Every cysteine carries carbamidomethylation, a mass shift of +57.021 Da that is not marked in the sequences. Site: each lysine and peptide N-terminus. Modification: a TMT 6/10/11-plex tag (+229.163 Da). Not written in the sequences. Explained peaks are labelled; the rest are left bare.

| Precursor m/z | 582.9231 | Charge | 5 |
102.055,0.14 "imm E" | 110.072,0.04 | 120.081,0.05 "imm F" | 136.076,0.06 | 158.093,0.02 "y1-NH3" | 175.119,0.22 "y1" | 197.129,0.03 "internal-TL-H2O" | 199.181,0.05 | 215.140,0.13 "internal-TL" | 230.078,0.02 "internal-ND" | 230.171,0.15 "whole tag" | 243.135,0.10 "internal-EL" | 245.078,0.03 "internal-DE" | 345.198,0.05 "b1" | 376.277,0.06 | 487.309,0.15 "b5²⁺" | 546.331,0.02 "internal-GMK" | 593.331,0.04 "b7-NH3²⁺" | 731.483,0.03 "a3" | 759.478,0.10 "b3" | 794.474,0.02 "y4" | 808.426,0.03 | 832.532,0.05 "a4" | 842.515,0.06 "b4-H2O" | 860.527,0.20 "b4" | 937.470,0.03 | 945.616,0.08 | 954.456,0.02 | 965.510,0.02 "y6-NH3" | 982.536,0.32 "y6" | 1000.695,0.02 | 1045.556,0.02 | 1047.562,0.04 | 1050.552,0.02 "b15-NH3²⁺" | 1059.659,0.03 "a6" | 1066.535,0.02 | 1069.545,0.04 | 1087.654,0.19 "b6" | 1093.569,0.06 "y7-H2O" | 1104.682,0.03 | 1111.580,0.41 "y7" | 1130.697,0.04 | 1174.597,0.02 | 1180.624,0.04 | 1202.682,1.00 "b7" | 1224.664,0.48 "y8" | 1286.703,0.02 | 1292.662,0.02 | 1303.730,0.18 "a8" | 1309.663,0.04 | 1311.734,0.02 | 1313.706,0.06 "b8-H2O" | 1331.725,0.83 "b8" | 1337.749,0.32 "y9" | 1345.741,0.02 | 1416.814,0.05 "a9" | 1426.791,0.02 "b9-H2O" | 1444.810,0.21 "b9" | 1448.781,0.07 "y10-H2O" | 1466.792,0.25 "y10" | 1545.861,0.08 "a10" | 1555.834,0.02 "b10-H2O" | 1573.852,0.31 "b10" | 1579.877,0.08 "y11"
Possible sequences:
#1 DGKTLNDELEIIEGMKFDR (99%)
Chemical formula: C119[13C]12H215N28[15N]3O40S; Cleavages seen: 14 of 18; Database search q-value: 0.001; Protein match: 60 kDa heat shock protein, mitochondrial (HSPD1, P10809); Location: 203-221; Species: Homo sapiens; Order taken from the database: G2-K3, G14-M15, K16-D18

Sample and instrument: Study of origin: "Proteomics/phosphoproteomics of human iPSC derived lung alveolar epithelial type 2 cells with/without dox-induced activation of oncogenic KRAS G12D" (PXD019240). This sample is of Homo sapiens origin. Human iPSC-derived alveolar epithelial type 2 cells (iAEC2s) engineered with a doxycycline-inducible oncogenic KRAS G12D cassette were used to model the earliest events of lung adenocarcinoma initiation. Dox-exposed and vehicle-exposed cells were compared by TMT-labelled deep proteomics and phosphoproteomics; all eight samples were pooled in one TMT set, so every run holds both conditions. Recorded for this sample: strain: iPSC line with NKX2-1 GFP and SFTPC tdTomato reporters; material: iPSC-derived alveolar epithelial type 2 cells; genotype: doxycycline-inducible KRAS G12D in AAVS1; extract: whole proteome; tmt mix: doxycycline vs vehicle. Proteins were subjected to digestion with trypsin. Mass spectrometer: Q Exactive HF-X. Charge deconvolution was applied to those fragments whose charge was readable.